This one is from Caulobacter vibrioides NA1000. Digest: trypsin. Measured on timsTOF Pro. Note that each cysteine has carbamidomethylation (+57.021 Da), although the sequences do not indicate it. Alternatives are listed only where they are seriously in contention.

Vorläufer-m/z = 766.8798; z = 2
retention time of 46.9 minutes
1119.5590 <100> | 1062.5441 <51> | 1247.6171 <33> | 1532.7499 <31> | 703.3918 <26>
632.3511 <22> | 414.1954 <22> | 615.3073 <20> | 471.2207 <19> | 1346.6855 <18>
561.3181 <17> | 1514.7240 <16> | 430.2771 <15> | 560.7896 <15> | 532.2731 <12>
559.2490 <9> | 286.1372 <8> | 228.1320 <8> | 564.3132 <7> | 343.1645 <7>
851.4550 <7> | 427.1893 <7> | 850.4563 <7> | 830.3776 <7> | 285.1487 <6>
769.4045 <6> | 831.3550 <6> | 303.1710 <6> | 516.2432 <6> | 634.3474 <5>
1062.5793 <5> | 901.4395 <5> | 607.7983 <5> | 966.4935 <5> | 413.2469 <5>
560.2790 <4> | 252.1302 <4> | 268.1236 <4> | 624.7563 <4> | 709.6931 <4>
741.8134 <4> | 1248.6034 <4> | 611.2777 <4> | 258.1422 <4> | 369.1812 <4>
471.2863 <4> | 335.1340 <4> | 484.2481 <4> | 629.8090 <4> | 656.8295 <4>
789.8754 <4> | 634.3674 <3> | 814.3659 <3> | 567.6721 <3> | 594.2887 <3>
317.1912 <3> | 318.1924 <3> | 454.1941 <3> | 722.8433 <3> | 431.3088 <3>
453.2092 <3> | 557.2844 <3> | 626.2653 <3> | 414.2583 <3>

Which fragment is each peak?
1119.5590 y(11), 1062.5441 y(10), 1247.6171 y(12), 1532.7499 precursor, 703.3918 y(7), 632.3511 y(6), 414.1954 b(4), 615.3073 y(12)-H2O^2, 471.2207 b(5), 1346.6855 y(13), 561.3181 y(5), 430.2771 y(4), 286.1372 b(3), 228.1320 int VQ, 851.4550 y(8)+i, 850.4563 y(8), 830.3776 b(8), 413.2469 y(4)-NH3, 560.2790 y(11)^2, 258.1422 a(3), 317.1912 y(3), 454.1941 b(5)-NH3, 722.8433 y(14)-NH3^2, 453.2092 b(5)-H2O

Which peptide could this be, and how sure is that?
ADVQGPDFAAMLAAR
Certainty: almost certain

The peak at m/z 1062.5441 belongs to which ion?
m/z 1062.5441 represents y(10), namely the last 10 residues (PDFAAMLAAR), charge 1+.